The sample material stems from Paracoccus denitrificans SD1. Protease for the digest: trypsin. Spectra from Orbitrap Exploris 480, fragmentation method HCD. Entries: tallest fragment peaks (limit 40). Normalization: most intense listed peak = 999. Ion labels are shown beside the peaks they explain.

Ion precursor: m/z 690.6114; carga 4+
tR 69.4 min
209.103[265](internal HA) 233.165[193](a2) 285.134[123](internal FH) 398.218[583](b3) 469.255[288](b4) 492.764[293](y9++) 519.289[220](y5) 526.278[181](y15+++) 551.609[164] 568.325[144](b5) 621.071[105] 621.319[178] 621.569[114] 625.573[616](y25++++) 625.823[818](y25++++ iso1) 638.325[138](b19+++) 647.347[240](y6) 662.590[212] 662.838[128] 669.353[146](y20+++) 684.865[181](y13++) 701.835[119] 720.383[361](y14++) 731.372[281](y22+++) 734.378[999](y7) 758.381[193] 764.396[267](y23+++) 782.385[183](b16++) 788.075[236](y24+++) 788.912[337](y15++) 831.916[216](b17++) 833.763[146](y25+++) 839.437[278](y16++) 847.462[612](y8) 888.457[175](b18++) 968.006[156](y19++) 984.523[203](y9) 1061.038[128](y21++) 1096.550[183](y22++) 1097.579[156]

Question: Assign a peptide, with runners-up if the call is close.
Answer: {"IFHAVADAGSLTHAGDVLHLSQSAVSR": "99%"}